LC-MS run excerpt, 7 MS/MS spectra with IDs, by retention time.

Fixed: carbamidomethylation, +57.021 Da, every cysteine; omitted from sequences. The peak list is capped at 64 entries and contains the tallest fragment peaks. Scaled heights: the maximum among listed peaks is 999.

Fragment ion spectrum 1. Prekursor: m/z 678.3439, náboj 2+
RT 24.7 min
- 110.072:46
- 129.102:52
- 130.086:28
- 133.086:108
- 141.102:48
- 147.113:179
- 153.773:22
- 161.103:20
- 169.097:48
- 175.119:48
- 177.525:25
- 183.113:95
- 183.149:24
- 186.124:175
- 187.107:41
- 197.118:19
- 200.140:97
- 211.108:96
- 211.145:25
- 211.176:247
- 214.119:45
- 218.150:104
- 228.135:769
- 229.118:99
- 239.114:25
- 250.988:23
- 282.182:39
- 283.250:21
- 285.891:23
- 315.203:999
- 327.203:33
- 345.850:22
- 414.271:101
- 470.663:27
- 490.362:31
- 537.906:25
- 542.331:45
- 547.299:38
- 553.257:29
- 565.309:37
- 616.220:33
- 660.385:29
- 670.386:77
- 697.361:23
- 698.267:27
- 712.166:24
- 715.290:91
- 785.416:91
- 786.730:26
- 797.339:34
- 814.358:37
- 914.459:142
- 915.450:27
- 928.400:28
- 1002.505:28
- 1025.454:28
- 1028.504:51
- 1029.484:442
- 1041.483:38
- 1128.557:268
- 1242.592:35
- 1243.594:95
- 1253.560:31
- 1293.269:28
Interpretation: INVDEN[Deamidated]QQVPAK
Certainty: 0.98
Mass error: +0.3 ppm | Bonds covered: 11 of 11 | Protein match: Thioredoxin (trxA, Q0K932)
Assigned peaks:
  147.113 y1 +K
  218.150 y2 +A
  315.203 y3 +P
  414.271 y4 +V
  542.331 y5 +Q
  670.386 y6 +Q
  785.416 y7 +N[Deamidated]
  914.459 y8 +E
  1029.484 y9 +D
  1128.557 y10 +V
  1242.592 y11 +N
  228.135 b2 +IN
  327.203 b3 +V
  814.358 b7
  1041.483 b9 +QV
  129.102 y1-H2O
  130.086 y1-NH3
  211.108 b2-NH3
  553.257 b5-H2O
  797.339 b7-NH3
  200.140 a2
  141.102 internal PA-CO
  169.097 internal PA
  186.124 internal NV-CO
  214.119 internal NV

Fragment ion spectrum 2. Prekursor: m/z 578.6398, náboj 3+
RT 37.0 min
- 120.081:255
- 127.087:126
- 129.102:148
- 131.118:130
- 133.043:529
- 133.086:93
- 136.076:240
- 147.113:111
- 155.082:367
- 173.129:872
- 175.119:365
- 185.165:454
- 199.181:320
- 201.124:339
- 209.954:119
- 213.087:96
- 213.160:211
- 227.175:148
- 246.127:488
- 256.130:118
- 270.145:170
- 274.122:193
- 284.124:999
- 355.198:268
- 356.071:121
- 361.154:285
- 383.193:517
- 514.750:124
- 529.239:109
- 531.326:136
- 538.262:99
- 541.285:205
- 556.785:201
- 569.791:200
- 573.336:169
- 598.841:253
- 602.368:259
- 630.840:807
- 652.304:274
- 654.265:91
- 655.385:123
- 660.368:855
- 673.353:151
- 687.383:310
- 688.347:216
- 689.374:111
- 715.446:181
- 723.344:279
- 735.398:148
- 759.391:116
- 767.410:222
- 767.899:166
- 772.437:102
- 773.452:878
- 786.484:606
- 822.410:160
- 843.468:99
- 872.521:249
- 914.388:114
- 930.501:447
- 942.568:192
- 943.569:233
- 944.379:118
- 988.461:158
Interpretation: SLCIGGGM[Oxidation]GVALAVERK
Certainty: 0.99
Mass error: +0.7 ppm | Bonds covered: 9 of 16 | Protein match: Acetyl-CoA acetyltransferase (phaA, P14611)
Assigned peaks:
  147.113 y1 +K
  531.326 y4 +VER
  602.368 y5 +A
  715.446 y6 +L
  786.484 y7 +A
  942.568 y9 +GV
  630.840 y13 2+
  687.383 y14 2+ +I
  201.124 b2 +SL
  361.154 b3 +C
  129.102 y1-H2O
  598.841 y13-CH4SO 2+
  655.385 y14-CH4SO 2+
  173.129 a2
  133.043 Imm-C(cam)

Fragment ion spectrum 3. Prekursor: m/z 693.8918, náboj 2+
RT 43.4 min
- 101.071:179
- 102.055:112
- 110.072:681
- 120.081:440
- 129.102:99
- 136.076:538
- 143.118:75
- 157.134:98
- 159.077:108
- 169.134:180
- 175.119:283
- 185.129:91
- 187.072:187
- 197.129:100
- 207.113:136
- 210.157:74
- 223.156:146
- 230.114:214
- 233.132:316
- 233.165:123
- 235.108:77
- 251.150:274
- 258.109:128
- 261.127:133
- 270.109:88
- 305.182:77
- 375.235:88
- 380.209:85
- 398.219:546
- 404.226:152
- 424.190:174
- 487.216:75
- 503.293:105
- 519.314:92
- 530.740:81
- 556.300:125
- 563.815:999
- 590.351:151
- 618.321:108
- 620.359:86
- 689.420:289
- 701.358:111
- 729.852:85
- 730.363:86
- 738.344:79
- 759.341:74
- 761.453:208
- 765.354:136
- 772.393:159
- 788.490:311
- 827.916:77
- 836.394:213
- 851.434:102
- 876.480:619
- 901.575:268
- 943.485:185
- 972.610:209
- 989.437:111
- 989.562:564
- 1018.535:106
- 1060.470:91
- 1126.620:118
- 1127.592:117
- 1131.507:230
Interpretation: FLHLDSTVVLSR
Certainty: 0.99
Mass error: +1.7 ppm | Bonds covered: 7 of 11 | Protein match: ATP synthase subunit beta (atpD, Q0K5M7)
Assigned peaks:
  175.119 y1 +R
  375.235 y3 +LS
  761.453 y7
  876.480 y8 +D
  989.562 y9 +L
  1126.620 y10 +H
  563.815 y10 2+
  620.359 y11 2+ +L
  398.219 b3 +FLH
  380.209 b3-H2O
  233.165 a2
  110.072 Imm-H
  120.081 Imm-F

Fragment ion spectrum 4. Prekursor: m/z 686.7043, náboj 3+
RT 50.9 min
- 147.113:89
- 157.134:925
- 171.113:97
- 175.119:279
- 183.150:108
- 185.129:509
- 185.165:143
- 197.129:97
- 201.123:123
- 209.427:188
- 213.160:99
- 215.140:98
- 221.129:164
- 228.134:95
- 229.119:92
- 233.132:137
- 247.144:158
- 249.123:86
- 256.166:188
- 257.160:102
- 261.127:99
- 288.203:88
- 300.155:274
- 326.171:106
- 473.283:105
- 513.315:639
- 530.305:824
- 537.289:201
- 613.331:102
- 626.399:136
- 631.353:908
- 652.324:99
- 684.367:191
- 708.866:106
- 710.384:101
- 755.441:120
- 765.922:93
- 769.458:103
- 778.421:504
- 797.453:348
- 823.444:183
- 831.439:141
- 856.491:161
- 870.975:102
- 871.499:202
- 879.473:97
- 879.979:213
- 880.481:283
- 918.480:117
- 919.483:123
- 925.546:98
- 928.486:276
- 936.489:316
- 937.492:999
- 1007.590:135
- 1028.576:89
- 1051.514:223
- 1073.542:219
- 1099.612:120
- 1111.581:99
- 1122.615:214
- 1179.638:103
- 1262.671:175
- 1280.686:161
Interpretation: IAALGVGAAIM[Oxidation]GCTEIPVAAR at M+1
Certainty: 0.90
Bonds covered: 8 of 20
Assigned peaks:
  175.119 y1 +R
  513.315 y5
  257.160 y5 2+
  626.399 y6 +I
  755.441 y7 +E
  856.491 y8 +T
  1073.542 y10 +GC
  185.129 b2 +IA
  256.166 b3 +A
  157.134 a2
  228.134 internal VGA

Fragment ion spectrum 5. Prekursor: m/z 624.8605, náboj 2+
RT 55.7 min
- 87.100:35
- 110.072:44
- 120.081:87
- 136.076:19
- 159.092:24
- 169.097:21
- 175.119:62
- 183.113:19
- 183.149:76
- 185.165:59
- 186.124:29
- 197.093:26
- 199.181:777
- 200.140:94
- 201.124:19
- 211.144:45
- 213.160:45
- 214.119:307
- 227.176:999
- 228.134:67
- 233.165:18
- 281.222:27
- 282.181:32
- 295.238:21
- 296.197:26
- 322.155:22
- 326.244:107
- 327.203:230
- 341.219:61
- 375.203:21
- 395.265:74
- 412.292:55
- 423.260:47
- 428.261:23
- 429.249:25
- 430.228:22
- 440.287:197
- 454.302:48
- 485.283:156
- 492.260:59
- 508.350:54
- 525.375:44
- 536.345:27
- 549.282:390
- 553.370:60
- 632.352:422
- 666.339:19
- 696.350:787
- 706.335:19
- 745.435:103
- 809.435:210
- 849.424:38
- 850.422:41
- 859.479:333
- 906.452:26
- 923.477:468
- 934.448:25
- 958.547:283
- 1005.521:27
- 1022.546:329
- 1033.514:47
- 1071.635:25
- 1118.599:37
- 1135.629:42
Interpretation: ILVNIFGGIM[Oxidation]R
Certainty: 0.99
Mass error: +0.3 ppm | Bonds covered: 9 of 10 | Protein match: Succinate--CoA ligase [ADP-forming] subunit beta (sucC, Q0KE75)
Assigned peaks:
  175.119 y1 +R
  322.155 y2 +M[Oxidation]
  492.260 y4 +GI
  549.282 y5 +G
  696.350 y6 +F
  809.435 y7 +I
  923.477 y8 +N
  1022.546 y9 +V
  1135.629 y10 +L
  227.176 b2 +IL
  326.244 b3 +V
  440.287 b4 +N
  553.370 b5 +I
  428.261 y4-CH4SO
  485.283 y5-CH4SO
  632.352 y6-CH4SO
  745.435 y7-CH4SO
  859.479 y8-CH4SO
  906.452 y8-NH3
  958.547 y9-CH4SO
  1005.521 y9-NH3
  1071.635 y10-CH4SO
  1118.599 y10-NH3
  423.260 b4-NH3
  536.345 b5-NH3
  199.181 a2
  412.292 a4
  525.375 a5
  185.165 internal LV-CO
  186.124 internal VN-CO
  200.140 internal NI-CO
  213.160 internal LV
  214.119 internal VN
  228.134 internal NI
  327.203 internal LVN
  375.203 internal NIF
  120.081 Imm-F

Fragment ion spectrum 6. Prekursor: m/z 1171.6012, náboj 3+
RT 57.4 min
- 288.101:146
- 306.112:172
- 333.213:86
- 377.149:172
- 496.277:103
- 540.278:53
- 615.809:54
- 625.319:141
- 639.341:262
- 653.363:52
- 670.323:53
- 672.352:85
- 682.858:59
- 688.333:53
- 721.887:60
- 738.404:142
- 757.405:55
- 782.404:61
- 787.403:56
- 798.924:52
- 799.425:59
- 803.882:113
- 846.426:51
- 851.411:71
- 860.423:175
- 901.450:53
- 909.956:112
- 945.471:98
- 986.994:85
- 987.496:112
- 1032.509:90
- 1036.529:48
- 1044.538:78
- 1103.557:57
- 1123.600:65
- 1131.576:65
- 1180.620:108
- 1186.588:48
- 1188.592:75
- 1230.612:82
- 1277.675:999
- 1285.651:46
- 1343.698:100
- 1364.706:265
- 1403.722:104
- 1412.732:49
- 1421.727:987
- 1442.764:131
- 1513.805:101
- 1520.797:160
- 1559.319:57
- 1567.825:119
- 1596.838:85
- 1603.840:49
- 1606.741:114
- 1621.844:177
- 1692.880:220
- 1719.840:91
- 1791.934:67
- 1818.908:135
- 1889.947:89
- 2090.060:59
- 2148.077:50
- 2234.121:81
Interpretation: SSMAPTLVFDRESGQLVATVGSPGGSQIIEYVSK at M+2
Certainty: 0.99
Bonds covered: 18 of 33 | Protein match: Glutathione hydrolase proenzyme (ggt, Q0KCN2)
Assigned peaks:
  333.213 y3 +VSK
  496.277 y4 +Y
  625.319 y5 +E
  738.404 y6 +I
  1123.600 y10
  1180.620 y11 +G
  1277.675 y12 +P
  639.341 y12 2+
  1364.706 y13 +S
  682.858 y13 2+
  1421.727 y14 +G
  1520.797 y15 +V
  1621.844 y16 +T
  1692.880 y17 +A
  1791.934 y18 +V
  1567.825 y30 2+
  306.112 b3 +SSM
  377.149 b4 +A
  688.333 b7 +PTL
  787.403 b8 +V
  1606.741 b15
  803.882 b15 2+
  1719.840 b16 +L
  860.423 b16 2+
  1818.908 b17 +V
  909.956 b17 2+
  1889.947 b18 +A
  945.471 b18 2+
  2090.060 b20 +TV
  2234.121 b22 +GS
  1403.722 y14-H2O
  1603.840 y16-H2O
  1559.319 y30-NH3 2+
  288.101 b3-H2O
  670.323 b7-H2O
  851.411 b16-H2O 2+
  901.450 b17-NH3 2+
  986.994 b19-H2O 2+
  1036.529 b20-H2O 2+
  540.278 internal PGGSQI
  987.496 b19-H2O 2+ M+1

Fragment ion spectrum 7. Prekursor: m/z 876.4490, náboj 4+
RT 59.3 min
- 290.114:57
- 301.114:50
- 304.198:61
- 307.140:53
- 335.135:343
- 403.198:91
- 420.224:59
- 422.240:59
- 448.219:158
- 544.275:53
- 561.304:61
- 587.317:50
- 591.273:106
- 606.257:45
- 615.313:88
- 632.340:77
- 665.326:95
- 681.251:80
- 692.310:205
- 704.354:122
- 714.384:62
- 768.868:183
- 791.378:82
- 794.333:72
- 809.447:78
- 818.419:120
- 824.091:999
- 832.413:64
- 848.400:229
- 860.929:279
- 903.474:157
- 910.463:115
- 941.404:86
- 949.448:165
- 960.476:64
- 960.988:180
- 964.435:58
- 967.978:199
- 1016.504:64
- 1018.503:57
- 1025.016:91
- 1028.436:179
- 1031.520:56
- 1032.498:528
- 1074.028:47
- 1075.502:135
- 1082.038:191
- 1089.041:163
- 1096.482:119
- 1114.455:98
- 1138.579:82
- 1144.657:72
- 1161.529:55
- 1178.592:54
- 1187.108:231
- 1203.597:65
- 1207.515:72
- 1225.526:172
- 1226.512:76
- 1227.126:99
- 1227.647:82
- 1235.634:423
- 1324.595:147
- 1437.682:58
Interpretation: GNYILAVEGNPPLNQDGMSCIIGGRPFIEQLK at M+2
Certainty: 0.90
Bonds covered: 13 of 31 | Protein match: Uptake hydrogenase small subunit (hoxK, P31892)
Assigned peaks:
  1144.657 y10
  809.447 y14 2+
  903.474 y16 2+ +GM
  960.988 y17 2+ +D
  1025.016 y18 2+ +Q
  1082.038 y19 2+ +N
  1138.579 y20 2+ +L
  1187.108 y21 2+ +P
  1235.634 y22 2+ +P
  824.091 y22 3+
  335.135 b3 +GNY
  448.219 b4 +I
  561.304 b5 +L
  632.340 b6 +A
  1031.520 b10
  1016.504 y18-NH3 2+
  1178.592 y21-NH3 2+
  1227.126 y22-NH3 2+
  544.275 b5-NH3
  615.313 b6-NH3
  714.384 b7-NH3
  307.140 a3
  420.224 a4
  301.114 internal EGN
  422.240 internal NPPL
  665.326 internal PPLNQD

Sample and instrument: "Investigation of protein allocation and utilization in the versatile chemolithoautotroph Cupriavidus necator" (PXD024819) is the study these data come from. Organism: Cupriavidus necator H16. Protein cleavage by trypsin. Setup: Q Exactive HF, HCD.